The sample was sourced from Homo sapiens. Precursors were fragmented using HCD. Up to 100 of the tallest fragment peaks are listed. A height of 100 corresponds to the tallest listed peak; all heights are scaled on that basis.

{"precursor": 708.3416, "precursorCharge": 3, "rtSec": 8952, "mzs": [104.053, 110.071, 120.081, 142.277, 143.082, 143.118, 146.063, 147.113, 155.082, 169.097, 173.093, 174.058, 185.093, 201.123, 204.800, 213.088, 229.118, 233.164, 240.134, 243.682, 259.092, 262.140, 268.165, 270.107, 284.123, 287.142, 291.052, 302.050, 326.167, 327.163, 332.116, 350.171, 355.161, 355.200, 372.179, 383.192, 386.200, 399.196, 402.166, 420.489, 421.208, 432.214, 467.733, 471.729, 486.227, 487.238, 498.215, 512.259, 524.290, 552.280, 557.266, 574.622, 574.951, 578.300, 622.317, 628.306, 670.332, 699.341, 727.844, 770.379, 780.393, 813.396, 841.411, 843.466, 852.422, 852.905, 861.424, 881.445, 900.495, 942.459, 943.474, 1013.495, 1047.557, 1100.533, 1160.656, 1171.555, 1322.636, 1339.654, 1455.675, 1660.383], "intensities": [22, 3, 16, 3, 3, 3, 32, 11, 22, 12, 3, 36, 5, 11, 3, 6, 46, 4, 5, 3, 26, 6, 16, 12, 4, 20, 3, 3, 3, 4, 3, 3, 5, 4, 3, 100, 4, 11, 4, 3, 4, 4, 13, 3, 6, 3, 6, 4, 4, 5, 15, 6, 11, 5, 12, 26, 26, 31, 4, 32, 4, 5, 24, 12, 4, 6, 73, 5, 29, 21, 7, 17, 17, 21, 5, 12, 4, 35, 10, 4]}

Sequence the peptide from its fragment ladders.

The precursor appears at m/z 708.3416 with charge 3+; its neutral mass is 2122.003 Da.

The y ions, taken from the C-terminus, build up from water plus a proton (19.018):
y1 147.113: +128.095 = K
y2 262.140: +115.027 = D
y3 399.196: +137.056 = H
y4 486.227: +87.031 = S
y5 557.266: +71.039 = A
y6 628.306: +71.040 = A
y7 699.341: +71.035 = A
y8 770.379: +71.038 = A
y9 841.411: +71.032 = A
y10 942.459: +101.048 = T
y11 1013.495: +71.036 = A
y12 1100.533: +87.038 = S
y13 1171.555: +71.022 = A
y15 1339.654: +168.099 = a mass that would fit A + P
Gap from the last y ion to MH+: 783.36 = an unread stretch

b ladder as read from the N-terminus, with a proton (1.007) as the base:
b1 174.058: +173.051 = M with the terminal +42.01
b2 287.142: +113.084 = L/I
b3 402.166: +115.024 = D

b 402.166 plus y 1339.654 differs from the neutral mass plus two protons by 382.20 = an unread stretch

Partial sequence: (ac)-MLD<gap 382.20><gap 168.099>ASATAAAAASHDK. Mass does not tell L from I, so L stands for either.

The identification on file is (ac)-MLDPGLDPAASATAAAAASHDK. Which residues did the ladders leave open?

The gap of 382.20 is PGLD, calculated 382.185.
The gap of 168.099 is PA, calculated 168.090.
Calculated mass 2122.000 Da; observed 2122.003 Da.

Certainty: very high
Annotated peaks: M immonium (104.053), H immonium (110.071), int. AA (143.082), a1 (146.063), y1 (147.113), int. PG (155.082), int. PA (169.097), int. AT (173.093), b1 (174.058), int. DP-CO (185.093), int. LD-CO (201.123), int. DP (213.088), int. LD (229.118), int. PAA (240.134), y2 (262.140), int. PGL (268.165), int. DPG (270.107), int. DPA (284.123), b2 (287.142), int. PAAS (327.163), y7^2 (350.171), int. DPAA (355.161), int. LDPG (383.192), y3 (399.196), b3 (402.166), y9^2 (421.208), y10^2 (471.729), y4 (486.227), y5 (557.266), y6 (628.306), y15^2 (670.332), y7 (699.341), y16^2 (727.844), y8 (770.379), y9 (841.411), y19-H2O^2 (852.422), y19-NH3^2 (852.905), y19^2 (861.424), y10 (942.459), y11 (1013.495), y12 (1100.533), y13 (1171.555), y15-NH3 (1322.636), y15 (1339.654)